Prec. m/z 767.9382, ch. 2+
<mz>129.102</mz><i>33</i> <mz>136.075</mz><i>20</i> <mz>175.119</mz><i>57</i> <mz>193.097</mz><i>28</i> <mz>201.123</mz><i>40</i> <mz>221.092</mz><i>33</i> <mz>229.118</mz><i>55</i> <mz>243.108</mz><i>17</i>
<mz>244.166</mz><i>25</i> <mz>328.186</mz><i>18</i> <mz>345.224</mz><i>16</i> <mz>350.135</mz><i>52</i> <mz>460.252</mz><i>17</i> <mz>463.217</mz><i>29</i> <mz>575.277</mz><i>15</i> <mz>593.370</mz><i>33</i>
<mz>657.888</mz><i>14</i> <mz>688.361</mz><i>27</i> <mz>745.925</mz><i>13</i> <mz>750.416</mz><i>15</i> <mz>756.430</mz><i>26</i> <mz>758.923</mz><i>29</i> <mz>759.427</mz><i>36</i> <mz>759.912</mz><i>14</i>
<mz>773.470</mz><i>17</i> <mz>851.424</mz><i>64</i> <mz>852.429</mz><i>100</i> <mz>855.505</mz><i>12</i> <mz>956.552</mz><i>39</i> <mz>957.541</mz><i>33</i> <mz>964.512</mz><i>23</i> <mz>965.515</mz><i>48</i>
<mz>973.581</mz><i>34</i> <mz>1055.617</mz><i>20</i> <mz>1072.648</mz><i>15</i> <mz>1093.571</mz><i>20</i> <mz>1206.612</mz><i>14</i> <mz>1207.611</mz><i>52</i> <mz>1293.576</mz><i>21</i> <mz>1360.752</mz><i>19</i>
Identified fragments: 175.119 y1+ +R; 773.470 y6+; 973.581 y8+ +TV; 1072.648 y9+ +V; 593.370 y10++ +L; 657.888 y11++ +E; 221.092 b2+ +GY; 350.135 b3+ +E; 463.217 b4+ +L; 1360.752 b12+; 756.430 y6-NH3+; 855.505 y7-NH3+; 956.552 y8-NH3+; 1055.617 y9-NH3+; 193.097 a2+; 758.923 prec-H2O++; 759.427 prec-NH3++; 201.123 int. VT; 136.075 imm. Y
Likeliest peptide: GYELVTVSELIRR (0.90)
Mods: none
Elemental formula: C68H115N19O21
Mass error: +6.7 ppm
Intensity explained: 46%
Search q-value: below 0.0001
Protein: Polysaccharide deacetylase (Amuc_1500, B2UL49)
Protein positions: 263-275
Measured neutral mass: 1533.862 Da
Order not fixed by the main ion series: G1-Y2, T6-V7, S8-R12

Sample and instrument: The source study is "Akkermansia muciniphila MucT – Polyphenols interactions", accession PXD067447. Sample from Akkermansia muciniphila ATCC BAA-835. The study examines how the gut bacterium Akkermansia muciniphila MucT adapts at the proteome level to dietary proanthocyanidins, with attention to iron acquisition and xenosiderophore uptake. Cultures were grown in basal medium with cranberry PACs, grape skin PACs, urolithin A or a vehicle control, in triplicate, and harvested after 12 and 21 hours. Protein digestion was performed with trypsin. How were the spectra acquired? On Orbitrap Exploris 480, using HCD.